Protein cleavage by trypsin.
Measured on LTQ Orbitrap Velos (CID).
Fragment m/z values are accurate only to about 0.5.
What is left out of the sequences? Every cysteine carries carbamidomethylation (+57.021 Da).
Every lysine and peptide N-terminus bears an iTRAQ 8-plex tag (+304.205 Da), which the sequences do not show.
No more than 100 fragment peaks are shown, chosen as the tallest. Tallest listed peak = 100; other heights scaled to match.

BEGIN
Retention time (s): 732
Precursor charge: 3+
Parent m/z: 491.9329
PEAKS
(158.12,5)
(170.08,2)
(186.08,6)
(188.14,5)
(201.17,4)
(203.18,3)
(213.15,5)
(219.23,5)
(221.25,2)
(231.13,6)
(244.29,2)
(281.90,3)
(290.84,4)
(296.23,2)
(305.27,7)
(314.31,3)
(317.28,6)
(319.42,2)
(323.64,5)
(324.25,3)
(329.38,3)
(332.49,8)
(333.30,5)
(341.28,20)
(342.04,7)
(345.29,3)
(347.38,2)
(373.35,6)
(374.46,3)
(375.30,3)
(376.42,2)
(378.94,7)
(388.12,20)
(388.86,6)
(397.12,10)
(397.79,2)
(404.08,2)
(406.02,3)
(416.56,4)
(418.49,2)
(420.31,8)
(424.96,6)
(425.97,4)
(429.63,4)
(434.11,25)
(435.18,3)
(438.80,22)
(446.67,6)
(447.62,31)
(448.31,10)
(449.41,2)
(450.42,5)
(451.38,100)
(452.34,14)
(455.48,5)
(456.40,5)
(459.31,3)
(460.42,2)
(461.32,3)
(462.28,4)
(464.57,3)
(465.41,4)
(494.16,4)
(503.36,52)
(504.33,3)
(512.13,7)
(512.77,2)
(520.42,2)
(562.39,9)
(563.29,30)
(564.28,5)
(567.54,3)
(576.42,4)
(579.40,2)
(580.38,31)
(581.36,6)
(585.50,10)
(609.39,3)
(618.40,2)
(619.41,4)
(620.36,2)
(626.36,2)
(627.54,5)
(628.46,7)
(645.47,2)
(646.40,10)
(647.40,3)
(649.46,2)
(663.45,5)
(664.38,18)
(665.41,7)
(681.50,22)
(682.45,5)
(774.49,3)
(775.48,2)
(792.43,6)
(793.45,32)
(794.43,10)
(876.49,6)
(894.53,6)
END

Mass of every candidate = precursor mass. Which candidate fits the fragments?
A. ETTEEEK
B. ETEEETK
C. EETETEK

EETETEK, option C.

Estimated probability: 0.99
Fragment assignments:
451.38 → y1
503.36 → b6-18^2+
793.45 → b4
580.38 → y2
447.62 → b5^2+
563.29 → b2
438.80 → b5-18^2+
681.50 → y3
341.28 → y3^2+
664.38 → b3
452.34 → y1 M+1
646.40 → b3-18
794.43 → b4 M+1
562.39 → y2-18
665.41 → b3 M+1
581.36 → y2 M+1
682.45 → y3 M+1
663.45 → y3-18
564.28 → b2 M+1
647.40 → b3-18 M+1